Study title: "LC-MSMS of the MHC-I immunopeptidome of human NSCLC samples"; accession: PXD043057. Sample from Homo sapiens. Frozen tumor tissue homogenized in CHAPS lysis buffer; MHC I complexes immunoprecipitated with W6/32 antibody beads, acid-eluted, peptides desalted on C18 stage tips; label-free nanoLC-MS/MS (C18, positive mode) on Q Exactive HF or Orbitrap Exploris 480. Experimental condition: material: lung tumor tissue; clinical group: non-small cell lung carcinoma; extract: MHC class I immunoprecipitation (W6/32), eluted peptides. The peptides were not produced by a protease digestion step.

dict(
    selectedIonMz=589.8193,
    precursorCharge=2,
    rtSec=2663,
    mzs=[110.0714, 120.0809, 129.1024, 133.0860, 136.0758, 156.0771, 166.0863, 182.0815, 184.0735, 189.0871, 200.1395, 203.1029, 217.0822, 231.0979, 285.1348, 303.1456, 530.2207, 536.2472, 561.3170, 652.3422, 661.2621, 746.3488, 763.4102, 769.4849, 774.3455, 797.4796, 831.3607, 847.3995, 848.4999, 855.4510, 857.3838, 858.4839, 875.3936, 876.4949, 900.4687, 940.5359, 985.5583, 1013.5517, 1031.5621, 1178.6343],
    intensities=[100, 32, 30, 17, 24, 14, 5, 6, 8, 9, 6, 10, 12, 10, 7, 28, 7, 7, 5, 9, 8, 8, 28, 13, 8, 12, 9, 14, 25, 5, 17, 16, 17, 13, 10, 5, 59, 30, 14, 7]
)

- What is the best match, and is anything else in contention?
  SEYRVKIHF (prob. 99%)

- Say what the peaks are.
  110.0714 (imm. H); 120.0809 (imm. F); 136.0758 (imm. Y); 166.0863 (y1); 189.0871 (a2); 217.0822 (b2); 285.1348 (y2-H2O); 303.1456 (y2); 536.2472 (b4); 763.4102 (b6); 848.4999 (a7); 858.4839 (b7-H2O); 876.4949 (b7); 985.5583 (a8); 1013.5517 (b8); 1178.6343 (p)
Further peaks fit a co-eluting peptide: DEERMITHF (2+, m/z 589.27): 530.2207 (b4); 661.2621 (b5); 774.3455 (b6); 875.3936 (b7)